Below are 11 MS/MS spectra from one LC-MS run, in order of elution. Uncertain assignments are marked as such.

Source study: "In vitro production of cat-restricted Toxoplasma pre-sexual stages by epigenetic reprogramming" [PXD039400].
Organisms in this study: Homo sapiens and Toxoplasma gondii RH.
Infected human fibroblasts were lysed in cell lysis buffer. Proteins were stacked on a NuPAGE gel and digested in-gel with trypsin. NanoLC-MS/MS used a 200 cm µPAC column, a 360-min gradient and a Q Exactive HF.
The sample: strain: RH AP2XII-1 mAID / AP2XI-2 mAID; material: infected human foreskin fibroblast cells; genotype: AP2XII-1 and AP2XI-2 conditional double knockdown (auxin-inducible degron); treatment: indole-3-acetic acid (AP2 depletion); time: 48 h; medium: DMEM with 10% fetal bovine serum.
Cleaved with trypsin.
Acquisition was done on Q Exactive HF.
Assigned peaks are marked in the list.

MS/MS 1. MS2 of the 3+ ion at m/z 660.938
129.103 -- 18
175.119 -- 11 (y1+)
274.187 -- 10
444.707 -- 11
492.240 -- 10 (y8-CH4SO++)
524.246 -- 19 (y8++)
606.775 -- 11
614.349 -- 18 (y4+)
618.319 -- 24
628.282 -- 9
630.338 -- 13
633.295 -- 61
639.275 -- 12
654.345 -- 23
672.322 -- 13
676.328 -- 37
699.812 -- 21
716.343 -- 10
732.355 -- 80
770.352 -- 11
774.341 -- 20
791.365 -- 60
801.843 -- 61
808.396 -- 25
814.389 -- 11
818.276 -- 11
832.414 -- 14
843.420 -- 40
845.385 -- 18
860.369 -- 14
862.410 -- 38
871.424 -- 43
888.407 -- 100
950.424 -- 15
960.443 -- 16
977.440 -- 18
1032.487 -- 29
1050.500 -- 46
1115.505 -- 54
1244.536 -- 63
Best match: GAGEGM(ox)GEGGDM(ox)NGDWRPR [about even, 60%]

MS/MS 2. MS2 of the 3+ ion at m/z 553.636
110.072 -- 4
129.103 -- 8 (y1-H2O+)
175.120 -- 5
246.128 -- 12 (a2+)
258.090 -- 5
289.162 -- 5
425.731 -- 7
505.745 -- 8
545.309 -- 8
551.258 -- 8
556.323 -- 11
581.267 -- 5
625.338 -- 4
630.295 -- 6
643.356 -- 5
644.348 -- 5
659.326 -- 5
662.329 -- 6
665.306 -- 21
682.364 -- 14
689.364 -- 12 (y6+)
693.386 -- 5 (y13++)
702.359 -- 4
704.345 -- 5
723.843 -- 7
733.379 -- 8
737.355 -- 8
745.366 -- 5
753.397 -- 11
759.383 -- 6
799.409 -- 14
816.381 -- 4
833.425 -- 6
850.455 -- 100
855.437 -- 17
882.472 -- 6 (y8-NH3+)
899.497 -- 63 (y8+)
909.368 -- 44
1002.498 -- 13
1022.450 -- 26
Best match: C(cam)LVTSAKPLSAQQQK [about even, 60%]

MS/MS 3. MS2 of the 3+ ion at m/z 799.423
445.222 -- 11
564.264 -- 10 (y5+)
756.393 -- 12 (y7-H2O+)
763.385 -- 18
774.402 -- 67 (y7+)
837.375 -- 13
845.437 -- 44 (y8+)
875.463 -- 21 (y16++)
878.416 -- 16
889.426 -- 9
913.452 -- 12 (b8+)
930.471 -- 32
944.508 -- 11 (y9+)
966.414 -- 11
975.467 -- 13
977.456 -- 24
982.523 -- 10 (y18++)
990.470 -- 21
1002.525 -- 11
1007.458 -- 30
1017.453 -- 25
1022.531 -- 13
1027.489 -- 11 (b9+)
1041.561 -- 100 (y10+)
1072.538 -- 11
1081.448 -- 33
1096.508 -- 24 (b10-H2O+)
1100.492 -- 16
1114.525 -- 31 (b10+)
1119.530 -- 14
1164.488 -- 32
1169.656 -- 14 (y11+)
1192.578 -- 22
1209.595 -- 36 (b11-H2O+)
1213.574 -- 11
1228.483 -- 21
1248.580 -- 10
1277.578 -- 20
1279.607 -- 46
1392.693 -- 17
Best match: VGFETIHENSIKPVAPLSENSK [almost certain, 99%]
Formula: C106H170N28O35 | Protein's organism: Toxoplasma gondii

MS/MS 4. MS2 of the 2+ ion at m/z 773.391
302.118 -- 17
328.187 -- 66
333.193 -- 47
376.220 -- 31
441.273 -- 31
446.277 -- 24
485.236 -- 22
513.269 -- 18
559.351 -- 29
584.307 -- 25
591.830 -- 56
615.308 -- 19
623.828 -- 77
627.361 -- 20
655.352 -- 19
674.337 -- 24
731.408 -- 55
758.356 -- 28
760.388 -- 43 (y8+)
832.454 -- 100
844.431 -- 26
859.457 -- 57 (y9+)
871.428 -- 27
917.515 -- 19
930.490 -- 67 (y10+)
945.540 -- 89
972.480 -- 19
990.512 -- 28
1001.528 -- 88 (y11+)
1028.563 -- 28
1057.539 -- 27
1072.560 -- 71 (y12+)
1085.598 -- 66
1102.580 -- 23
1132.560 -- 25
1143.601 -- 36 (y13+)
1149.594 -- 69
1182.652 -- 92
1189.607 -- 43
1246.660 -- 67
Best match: AAMEAAAAVEAAAAAEK [highly likely, 90%]
Formula: C64H108N18O24S | Protein's organism: Toxoplasma gondii

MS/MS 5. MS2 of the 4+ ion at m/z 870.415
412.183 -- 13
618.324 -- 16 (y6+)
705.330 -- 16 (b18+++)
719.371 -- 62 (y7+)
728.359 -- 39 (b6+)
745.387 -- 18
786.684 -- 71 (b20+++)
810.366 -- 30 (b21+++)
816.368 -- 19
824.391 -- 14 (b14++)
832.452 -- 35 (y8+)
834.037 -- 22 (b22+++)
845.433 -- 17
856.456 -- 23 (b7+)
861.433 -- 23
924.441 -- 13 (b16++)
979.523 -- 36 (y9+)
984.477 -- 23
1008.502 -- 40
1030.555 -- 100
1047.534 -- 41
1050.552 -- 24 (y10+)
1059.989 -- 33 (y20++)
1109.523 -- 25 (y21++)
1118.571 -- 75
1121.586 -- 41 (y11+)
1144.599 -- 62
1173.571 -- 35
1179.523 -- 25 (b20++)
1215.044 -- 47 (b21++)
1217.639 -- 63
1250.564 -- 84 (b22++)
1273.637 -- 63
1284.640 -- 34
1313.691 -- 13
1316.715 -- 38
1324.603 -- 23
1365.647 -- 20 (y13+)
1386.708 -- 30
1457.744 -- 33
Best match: LREEAEKEFEVSAEAEHEEDAAFLTATNNAK [highly likely, 90%]
Formula: C148H228N40O57 | Protein's organism: Toxoplasma gondii

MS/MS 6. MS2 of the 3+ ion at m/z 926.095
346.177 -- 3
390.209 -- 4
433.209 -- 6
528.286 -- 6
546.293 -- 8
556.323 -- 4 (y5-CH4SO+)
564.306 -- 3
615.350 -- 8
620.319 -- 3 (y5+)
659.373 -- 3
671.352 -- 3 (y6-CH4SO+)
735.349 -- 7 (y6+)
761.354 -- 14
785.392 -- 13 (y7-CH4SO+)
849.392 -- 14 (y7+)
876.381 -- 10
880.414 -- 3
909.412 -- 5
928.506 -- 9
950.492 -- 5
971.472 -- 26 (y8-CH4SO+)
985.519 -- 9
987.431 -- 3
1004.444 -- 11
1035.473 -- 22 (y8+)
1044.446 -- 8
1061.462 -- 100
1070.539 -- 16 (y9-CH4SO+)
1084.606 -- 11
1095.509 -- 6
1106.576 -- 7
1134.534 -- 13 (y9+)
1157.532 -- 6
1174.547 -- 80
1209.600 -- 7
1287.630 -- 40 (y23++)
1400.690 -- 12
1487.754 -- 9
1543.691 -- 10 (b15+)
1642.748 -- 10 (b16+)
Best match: DSSC(cam)SPISSHILDSGVVWNDANLM(ox)R [highly likely, 90%]
Formula: C115H182N34O42S2 | Protein's organism: Toxoplasma gondii
Probably mixed in: SIYSLILGQDNAADQSR [z=2] - 390.209 y3+, 564.306 b5+, 761.354 y7+, 876.381 y8+, 1004.444 y9+, 1061.462 y10+, 1174.547 y11+, 1487.754 y14+

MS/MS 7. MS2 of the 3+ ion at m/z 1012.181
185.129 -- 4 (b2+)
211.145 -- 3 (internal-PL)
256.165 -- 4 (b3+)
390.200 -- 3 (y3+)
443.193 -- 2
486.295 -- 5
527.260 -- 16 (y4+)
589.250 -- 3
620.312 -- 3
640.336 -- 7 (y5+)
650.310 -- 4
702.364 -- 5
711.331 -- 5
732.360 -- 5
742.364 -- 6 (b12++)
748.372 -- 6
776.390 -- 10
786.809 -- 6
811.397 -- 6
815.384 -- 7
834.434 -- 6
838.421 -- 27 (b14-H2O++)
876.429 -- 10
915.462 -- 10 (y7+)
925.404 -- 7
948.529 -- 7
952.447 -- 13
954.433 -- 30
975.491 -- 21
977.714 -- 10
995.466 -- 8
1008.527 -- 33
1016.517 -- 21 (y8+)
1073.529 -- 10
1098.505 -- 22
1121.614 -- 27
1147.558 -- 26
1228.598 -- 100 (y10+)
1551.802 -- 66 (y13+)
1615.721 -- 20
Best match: IAAEFNTLYHWHPLLPDTFQIHDQK [highly likely, 90%]
Formula: C143H204N36O38 | Protein's organism: Homo sapiens

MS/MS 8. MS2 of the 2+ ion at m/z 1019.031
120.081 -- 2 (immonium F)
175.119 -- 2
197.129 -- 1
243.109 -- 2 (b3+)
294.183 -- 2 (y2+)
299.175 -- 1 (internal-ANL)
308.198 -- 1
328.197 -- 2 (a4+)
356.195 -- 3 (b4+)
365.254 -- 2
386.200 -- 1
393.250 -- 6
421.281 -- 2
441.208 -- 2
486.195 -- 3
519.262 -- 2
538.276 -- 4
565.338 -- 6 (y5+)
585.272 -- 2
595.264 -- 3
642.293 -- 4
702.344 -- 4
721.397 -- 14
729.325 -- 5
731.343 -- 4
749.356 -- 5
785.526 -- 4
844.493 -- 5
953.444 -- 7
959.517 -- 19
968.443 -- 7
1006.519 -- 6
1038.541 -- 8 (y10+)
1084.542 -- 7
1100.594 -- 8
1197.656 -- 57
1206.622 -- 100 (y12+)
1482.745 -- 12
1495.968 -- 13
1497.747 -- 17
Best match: GANLQAYLPAGMEGVSALFK [highly likely, 90%]
Formula: C92H145N23O27S | Protein's organism: Toxoplasma gondii

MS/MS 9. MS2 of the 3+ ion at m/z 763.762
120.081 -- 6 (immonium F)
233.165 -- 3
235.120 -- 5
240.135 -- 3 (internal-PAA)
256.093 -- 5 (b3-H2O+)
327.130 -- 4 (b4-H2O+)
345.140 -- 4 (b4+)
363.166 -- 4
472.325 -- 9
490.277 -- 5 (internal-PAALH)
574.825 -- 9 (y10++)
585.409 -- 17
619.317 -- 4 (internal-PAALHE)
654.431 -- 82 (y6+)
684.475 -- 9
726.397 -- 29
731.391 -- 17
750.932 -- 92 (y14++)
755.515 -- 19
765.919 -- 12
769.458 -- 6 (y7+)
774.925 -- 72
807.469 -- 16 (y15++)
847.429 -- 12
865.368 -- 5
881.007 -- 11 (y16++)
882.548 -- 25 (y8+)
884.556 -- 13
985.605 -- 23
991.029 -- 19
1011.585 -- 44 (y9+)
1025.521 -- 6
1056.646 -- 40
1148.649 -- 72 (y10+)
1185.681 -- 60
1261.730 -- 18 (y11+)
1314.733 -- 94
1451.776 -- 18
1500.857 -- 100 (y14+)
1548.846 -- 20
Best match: ADSAALFIPAALHEIDPVGLLR [highly likely, 90%]
Formula: C105H169N27O30 | Protein's organism: Toxoplasma gondii
Probably mixed in: ASFGLFDPHEEATEAVLALLR [z=3] - 363.166 b4+, 472.325 y4+, 585.409 y5+, 684.475 y6+, 755.515 y7+, 884.556 y8+, 985.605 y9+, 1056.646 y10+, 1185.681 y11+, 1314.733 y12+, 1548.846 y14+

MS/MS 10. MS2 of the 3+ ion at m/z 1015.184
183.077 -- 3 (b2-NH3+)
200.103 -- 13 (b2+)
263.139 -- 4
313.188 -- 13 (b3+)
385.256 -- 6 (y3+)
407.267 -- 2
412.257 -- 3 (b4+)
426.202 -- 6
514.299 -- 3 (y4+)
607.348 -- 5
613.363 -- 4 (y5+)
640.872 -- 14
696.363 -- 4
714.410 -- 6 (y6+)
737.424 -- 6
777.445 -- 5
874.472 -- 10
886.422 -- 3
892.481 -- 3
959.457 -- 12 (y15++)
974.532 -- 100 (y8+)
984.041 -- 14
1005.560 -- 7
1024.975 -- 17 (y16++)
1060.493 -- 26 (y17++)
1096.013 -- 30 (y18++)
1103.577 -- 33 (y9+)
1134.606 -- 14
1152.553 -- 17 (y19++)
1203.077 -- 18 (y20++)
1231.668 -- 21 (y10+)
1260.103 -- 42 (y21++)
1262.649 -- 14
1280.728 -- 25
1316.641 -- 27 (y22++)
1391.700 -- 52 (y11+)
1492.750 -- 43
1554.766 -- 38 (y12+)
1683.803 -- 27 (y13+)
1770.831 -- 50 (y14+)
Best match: AQIVLNTLAAMFSEYC(cam)KEPYTVEPIR [almost certain, 99%]
Formula: C137H215N33O41S2 | Protein's organism: Toxoplasma gondii

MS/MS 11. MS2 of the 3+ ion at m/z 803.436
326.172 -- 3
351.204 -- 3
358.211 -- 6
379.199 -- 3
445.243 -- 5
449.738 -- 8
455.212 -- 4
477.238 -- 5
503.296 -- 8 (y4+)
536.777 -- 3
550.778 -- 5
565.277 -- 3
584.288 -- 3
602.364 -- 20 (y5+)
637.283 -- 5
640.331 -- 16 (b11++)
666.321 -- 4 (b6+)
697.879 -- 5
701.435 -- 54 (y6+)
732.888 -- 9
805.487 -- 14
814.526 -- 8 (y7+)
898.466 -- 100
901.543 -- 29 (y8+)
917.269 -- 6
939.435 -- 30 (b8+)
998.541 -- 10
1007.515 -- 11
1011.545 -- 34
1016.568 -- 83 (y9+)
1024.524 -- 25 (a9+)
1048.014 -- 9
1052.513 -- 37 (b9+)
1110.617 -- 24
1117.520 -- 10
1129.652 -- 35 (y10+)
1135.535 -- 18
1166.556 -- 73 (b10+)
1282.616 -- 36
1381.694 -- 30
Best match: SDVVHQC(cam)LLNILDSIVVSQLR [almost certain, 99%]
Formula: C104H178N30O33S